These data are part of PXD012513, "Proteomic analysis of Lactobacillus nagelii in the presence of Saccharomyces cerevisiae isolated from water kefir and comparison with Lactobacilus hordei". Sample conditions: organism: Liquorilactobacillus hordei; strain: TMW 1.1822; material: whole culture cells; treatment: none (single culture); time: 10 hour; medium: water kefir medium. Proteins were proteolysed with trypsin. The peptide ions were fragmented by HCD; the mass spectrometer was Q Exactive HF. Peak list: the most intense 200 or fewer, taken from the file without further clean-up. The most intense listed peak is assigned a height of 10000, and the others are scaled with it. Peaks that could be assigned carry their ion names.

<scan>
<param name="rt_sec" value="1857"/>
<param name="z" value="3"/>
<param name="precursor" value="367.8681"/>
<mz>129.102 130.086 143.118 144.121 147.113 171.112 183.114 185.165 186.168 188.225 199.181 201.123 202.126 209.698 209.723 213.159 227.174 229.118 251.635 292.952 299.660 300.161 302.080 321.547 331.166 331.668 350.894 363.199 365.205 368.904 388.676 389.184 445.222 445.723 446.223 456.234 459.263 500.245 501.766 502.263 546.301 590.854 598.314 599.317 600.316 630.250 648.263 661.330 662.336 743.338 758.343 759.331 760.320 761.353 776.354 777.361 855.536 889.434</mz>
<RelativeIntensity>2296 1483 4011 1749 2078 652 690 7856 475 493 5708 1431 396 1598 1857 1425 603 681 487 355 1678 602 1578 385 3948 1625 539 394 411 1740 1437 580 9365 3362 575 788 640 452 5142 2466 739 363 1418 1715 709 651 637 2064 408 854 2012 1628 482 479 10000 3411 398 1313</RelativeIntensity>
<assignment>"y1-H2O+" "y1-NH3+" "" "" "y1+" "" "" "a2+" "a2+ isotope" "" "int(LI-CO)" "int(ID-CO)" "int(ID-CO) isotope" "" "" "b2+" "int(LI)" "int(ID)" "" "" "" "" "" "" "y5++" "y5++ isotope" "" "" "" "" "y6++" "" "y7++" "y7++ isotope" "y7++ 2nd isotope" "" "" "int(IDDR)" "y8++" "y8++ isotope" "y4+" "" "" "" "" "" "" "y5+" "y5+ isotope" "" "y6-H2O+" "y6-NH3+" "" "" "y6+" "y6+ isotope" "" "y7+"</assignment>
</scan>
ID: VLIDDRNEK
Match probability: 0.99
Explained intensity: 72%
Bonds covered: 6 of 8
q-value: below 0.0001
Precursor neutral mass: 1100.582 Da
Order not fixed by the main ion series: R6-E8